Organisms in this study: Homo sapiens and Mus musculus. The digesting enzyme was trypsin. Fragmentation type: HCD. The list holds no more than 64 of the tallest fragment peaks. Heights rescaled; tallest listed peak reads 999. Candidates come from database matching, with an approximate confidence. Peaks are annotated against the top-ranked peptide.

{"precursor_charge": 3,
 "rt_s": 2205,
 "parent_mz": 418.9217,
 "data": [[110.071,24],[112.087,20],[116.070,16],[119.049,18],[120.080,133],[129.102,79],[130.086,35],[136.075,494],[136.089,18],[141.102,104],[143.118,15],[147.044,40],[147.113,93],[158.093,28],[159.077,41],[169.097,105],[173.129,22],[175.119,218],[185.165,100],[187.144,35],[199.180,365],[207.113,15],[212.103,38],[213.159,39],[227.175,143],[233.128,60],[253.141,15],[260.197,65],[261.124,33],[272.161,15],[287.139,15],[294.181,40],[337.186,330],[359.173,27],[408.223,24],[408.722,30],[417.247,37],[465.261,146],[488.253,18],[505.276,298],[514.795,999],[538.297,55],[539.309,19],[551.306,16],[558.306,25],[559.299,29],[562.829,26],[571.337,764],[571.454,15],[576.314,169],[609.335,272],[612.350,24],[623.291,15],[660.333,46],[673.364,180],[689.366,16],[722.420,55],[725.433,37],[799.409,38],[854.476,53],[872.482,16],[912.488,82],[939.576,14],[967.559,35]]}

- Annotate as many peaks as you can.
  175.119	y1+ +R
417.247	y3+ +LE
660.333	y5+ +NE
408.722	y6++ +R
465.261	y7++ +L
514.795	y8++ +V
571.337	y9++ +L
227.175	b2+ +IL
158.093	y1-NH3+
799.409	y6-NH3+
912.488	y7-NH3+
562.829	y9-NH3++
199.180	a2+
185.165	internal-LV-CO
213.159	internal-LV
112.087	imm(R-NH3)

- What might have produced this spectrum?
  {"ILVLRNELER": "99%"}

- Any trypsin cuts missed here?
  Total missed: 1 (after R5).

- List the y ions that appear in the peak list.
  y1, y3, y5, y6, y7, y8 and y9.

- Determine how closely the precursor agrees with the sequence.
  Expected m/z 418.9225; deviation -1.8 ppm.